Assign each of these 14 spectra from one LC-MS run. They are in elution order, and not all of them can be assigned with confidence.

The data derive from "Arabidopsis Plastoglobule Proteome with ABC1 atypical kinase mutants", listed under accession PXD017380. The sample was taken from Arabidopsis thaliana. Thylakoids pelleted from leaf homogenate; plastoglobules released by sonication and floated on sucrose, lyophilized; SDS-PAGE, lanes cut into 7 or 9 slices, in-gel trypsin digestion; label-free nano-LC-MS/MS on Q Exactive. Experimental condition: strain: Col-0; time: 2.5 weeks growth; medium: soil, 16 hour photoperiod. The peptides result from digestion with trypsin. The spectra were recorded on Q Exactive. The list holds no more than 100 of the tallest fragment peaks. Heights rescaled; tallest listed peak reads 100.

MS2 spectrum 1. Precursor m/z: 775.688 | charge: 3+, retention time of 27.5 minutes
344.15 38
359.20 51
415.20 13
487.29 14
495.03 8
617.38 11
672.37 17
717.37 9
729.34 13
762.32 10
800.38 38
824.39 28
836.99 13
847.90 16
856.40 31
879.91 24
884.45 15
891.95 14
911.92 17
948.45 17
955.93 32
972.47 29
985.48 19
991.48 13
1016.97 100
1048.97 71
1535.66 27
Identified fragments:
359.20,y(3) +PDK
487.29,y(4) +K
672.37,y(6) +GQ
948.45,y(8) +M(ox)E
856.40,y(14)++
955.93,y(16)++ +AQ
1048.97,y(18)++ +DA
344.15,b(3) +VED
824.39,y(14)-CH4SO++
911.92,y(15)-NH3++
First choice: VEDAAQLM(diox)DQMIM(ox)EGQKPDK
Match confidence: speculative
Close rivals: VEDAAQLMDQM(diox)IM(ox)EGQKPDK (speculative)
Positional isomers that this scan does not fully resolve.

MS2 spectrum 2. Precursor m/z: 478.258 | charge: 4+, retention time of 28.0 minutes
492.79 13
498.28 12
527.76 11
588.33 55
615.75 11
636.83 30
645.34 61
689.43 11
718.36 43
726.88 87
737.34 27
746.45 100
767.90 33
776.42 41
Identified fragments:
746.45,y(6)
588.33,y(10)++
645.34,y(11)++ +N
726.88,y(12)++ +Y
776.42,y(13)++ +V
636.83,y(11)-NH3++
718.36,y(12)-NH3++
767.90,y(13)-NH3++
First choice: AVSTVYNGEDKPGFLK(cam)K
Match confidence: speculative
Close rivals: AVSTVYNGEDK(cam)PGFLKK (speculative)
Positional isomers that this scan does not fully resolve.

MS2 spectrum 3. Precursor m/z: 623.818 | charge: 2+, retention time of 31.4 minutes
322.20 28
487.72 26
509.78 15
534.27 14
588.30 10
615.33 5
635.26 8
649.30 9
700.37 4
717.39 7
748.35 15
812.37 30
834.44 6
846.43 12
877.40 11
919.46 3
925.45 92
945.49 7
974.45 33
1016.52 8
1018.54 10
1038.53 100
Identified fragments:
534.27,y(4)
649.30,y(5) +D
812.37,y(6) +Y
925.45,y(7) +L
1038.53,y(8) +I
588.30,y(9)++ +H
First choice: AHILYDEVMR
Match confidence: firm
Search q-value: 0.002
Order not fixed by the main ion series: E7-R10

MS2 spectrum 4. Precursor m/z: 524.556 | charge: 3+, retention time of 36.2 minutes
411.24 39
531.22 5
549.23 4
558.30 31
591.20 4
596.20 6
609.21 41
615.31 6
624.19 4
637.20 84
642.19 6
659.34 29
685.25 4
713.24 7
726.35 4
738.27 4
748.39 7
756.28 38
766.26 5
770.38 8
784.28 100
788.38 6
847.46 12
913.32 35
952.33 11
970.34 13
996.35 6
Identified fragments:
558.30,y(4)
659.34,y(5) +T
788.38,y(6) +E
637.20,b(6)
784.28,b(7) +F
913.32,b(8) +E
770.38,y(6)-H2O
766.26,b(7)-H2O
996.35,b(9)-H2O
609.21,a(6)
756.28,a(7)
First choice: AAEDPEFETFYTK and an aluminium ion in place of three protons (+23.958 Da), position not fixed by the fragments
Match confidence: tentative

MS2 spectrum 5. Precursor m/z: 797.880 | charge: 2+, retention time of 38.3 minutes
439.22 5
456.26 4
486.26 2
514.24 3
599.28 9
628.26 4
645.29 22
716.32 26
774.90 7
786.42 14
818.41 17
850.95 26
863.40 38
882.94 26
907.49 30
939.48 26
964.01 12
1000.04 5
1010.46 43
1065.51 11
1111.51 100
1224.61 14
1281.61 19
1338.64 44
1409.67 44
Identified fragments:
645.29,y(5)
716.32,y(6) +A
1010.46,y(8) +FF
1111.51,y(9) +T
1281.61,y(11) +GL
1338.64,y(12) +G
1409.67,y(13) +A
628.26,y(5)-NH3
First choice: GQAGGLTFFAPS(fo)EER
Match confidence: good
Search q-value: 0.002
Order not fixed by the main ion series: G1-Q2, G5-L6, P11-R15

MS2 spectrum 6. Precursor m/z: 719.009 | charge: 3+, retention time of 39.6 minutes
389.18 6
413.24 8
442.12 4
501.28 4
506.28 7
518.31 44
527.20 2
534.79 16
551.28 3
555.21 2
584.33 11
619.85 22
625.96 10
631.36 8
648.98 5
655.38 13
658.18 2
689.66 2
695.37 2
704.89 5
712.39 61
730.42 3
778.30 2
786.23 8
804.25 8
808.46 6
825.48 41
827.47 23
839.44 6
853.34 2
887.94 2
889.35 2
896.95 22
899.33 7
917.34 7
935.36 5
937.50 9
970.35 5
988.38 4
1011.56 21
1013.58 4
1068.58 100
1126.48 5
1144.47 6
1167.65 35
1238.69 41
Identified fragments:
518.31,y(4)
655.38,y(5) +H
712.39,y(6) +G
825.48,y(7) +L
413.24,y(7)++
1011.56,y(8) +W
506.28,y(8)++
1068.58,y(9) +G
534.79,y(9)++
1167.65,y(10) +V
584.33,y(10)++
1238.69,y(11) +A
619.85,y(11)++
704.89,y(13)++ +GI
839.44,y(16)++ +N(-nh3)GD
896.95,y(17)++ +D
804.25,b(9)
917.34,b(10) +I
988.38,b(11) +A
1144.47,b(13) +VG
501.28,y(4)-NH3
695.37,y(6)-NH3
808.46,y(7)-NH3
887.94,y(17)-H2O++
786.23,b(9)-H2O
899.33,b(10)-H2O
970.35,b(11)-H2O
First choice: AGSM(ox)DN(-nh3)GDGIAVGWLGHPVFR
Match confidence: fair

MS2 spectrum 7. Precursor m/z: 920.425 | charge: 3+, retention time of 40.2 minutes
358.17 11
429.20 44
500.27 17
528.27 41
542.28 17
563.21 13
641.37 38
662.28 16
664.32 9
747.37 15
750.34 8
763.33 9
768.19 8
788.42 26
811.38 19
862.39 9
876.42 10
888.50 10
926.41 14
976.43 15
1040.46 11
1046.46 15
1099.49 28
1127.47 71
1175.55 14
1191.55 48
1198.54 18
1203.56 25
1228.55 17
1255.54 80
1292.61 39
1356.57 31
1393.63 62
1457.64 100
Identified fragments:
664.32,y(5)
811.38,y(6) +F
926.41,y(7) +D
1040.46,y(8) +N
1127.47,y(9) +S
1198.54,y(10) +A
1255.54,y(11) +G
1356.57,y(12) +T
1457.64,y(13) +T
429.20,b(4)
528.27,b(5) +V
788.42,b(7) +IF
1203.56,b(11)
1191.55,y(11)-CH4SO
1393.63,y(13)-CH4SO
First choice: VAEEVIFGDENVTTGASNDFM(ox)QVS(fo)R
Match confidence: good
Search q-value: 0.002
Order not fixed by the main ion series: V1-E4, I6-F7, G8-N11, M21-R25

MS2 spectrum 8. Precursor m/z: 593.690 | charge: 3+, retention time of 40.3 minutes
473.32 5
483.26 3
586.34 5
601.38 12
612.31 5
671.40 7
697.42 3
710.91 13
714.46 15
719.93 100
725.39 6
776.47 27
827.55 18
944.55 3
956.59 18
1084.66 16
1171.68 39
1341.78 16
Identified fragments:
473.32,y(3) +K(cam)LR
601.38,y(4) +Q
714.46,y(5) +L
827.55,y(6) +L
956.59,y(7) +E
1084.66,y(8) +Q
1171.68,y(9) +S
586.34,y(9)++
1341.78,y(11) +GL
671.40,y(11)++
719.93,y(12)++ +P
776.47,y(13)++ +L
710.91,y(12)-H2O++
First choice: VQLPGLSQELLQK(cam)LR
Match confidence: fair

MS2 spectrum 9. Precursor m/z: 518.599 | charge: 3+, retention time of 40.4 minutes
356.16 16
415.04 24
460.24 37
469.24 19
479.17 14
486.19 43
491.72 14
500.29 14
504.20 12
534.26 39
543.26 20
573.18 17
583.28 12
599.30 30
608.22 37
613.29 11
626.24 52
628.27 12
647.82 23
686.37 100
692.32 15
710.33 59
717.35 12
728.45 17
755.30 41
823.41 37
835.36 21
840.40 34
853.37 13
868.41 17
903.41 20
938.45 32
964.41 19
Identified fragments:
613.29,y(5)
710.33,y(6) +P
823.41,y(7) +L
938.45,y(8) +D
543.26,y(9)++ +F
692.32,y(6)-H2O
534.26,y(9)-H2O++
647.82,y(12)-H2O++
First choice: IQGAVFDLPEEIAK + an aluminium ion in place of three protons (+23.958 Da) (site open)
Match confidence: tentative

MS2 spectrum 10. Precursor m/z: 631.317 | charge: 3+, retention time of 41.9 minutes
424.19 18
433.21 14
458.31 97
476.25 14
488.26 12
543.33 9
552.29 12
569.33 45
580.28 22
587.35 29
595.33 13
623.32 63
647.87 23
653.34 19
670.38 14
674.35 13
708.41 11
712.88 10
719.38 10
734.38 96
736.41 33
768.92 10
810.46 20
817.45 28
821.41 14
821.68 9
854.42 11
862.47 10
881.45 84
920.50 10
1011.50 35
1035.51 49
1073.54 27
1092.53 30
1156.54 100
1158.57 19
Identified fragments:
458.31,y(4)
587.35,y(5) +E
734.38,y(6) +M(ox)
881.45,y(7) +F
1156.54,y(9) +GW(diox)
476.25,b(4)
623.32,b(5) +F
736.41,b(6) +L
1011.50,b(8) +GW(diox)
1158.57,b(9) +F
569.33,y(5)-H2O
670.38,y(6)-CH4SO
817.45,y(7)-CH4SO
719.38,b(6)-NH3
595.33,a(5)
552.29,KEFF internal
First choice: AKEFFLGW(diox)FM(ox)EPLTK
Match confidence: good
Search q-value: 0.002
Order not fixed by the main ion series: A1-F4, G7-W8, P12-K15

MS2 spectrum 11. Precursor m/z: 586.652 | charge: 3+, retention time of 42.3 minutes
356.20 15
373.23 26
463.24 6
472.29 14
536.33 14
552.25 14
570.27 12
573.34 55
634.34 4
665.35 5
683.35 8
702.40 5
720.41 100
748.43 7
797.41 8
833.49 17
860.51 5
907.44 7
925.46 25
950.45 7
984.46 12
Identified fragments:
373.23,y(3) +PTR
472.29,y(4) +V
573.34,y(5) +T
720.41,y(6) +F
833.49,y(7) +L
570.27,b(4)
683.35,b(5) +I
797.41,b(6) +N
925.46,b(7) +Q
356.20,y(3)-NH3
702.40,y(6)-H2O
665.35,b(5)-H2O
907.44,b(7)-H2O
First choice: HW(diox)ITINQLFTVPTR
Match confidence: speculative

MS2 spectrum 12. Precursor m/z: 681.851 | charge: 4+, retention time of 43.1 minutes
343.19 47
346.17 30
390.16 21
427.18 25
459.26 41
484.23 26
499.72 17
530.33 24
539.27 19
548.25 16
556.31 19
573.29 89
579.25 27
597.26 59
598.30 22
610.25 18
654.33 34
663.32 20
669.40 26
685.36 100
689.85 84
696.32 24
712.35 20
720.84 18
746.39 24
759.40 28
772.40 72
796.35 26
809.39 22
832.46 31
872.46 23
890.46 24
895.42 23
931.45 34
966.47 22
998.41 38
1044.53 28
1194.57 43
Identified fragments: -
First choice: unknown

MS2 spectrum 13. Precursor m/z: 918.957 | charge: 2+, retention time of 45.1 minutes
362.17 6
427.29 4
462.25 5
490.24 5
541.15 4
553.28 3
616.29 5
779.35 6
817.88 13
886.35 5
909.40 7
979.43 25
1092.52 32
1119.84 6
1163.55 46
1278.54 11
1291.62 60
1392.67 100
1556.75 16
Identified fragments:
616.29,y(4)
779.35,y(5) +Y
979.43,y(7) +AE
1092.52,y(8) +L
1163.55,y(9) +A
1291.62,y(11) +GA
1392.67,y(12) +T
817.88,y(14)-H2O++
First choice: LAPYTGAALAEYFMYR
Match confidence: good
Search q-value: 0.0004
Source protein: ATP synthase subunit alpha, chloroplastic (atpA, P56757)
Order not fixed by the main ion series: L1-Y4, G6-A7, A10-E11, F13-R16

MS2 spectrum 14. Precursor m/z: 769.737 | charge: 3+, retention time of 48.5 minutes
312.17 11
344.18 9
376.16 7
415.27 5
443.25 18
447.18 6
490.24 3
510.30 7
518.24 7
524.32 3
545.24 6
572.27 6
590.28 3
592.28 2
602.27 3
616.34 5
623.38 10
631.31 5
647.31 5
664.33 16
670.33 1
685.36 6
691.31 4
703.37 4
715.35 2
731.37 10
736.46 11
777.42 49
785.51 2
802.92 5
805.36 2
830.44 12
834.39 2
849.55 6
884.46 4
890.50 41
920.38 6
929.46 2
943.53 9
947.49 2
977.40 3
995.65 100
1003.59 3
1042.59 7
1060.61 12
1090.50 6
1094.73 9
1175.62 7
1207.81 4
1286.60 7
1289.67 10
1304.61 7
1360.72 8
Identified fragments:
664.33,y(5)
777.42,y(6) +L
890.50,y(7) +I
1003.59,y(8) +L
1060.61,y(9) +G
1175.62,y(10) +D
1289.67,y(11) +N
1360.72,y(12) +A
802.92,y(14)++ +PF
884.46,y(15)++ +Y
703.37,b(6)
947.49,b(8) +PF
1304.61,b(12)
647.31,y(5)-NH3
1042.59,y(9)-H2O
685.36,b(6)-H2O
1286.60,b(12)-H2O
376.16,PDY internal
545.24,PFAND internal
691.31,PDYPFA internal
First choice: LTIPDYPFANDGLILW(diox)DAIK
Match confidence: good
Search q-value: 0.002
Order not fixed by the main ion series: L1-D5, P7-F8, W16-K20